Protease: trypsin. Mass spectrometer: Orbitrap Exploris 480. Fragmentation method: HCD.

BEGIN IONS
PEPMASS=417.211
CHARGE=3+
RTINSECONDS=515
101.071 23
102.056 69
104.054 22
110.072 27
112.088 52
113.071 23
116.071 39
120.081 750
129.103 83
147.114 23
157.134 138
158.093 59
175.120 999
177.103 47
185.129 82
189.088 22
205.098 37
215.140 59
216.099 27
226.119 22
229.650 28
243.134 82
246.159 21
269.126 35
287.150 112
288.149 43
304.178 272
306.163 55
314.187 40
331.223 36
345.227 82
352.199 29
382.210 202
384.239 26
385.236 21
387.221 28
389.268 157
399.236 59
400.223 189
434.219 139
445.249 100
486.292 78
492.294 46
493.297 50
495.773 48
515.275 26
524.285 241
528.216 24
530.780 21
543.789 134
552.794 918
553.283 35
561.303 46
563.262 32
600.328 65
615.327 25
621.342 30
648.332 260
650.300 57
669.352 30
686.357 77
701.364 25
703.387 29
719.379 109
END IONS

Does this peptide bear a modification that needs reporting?
No modifications to list.

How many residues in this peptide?
10 residues long.

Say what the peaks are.
101.071  imm(Q)
102.056  imm(E)
104.054  imm(M)
112.088  imm(R-NH3)
158.093  y1-NH3+
175.120  y1+
288.149  b2+
306.163  y2+
387.221  b3+
400.223  int. VVNS
434.219  y3+
486.292  b4+
563.262  y4+
600.328  b5+
650.300  y5+
669.352  b6-H2O+

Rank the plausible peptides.
MRVVNSEQMR - almost certain

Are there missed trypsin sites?
The count is 1, after R2.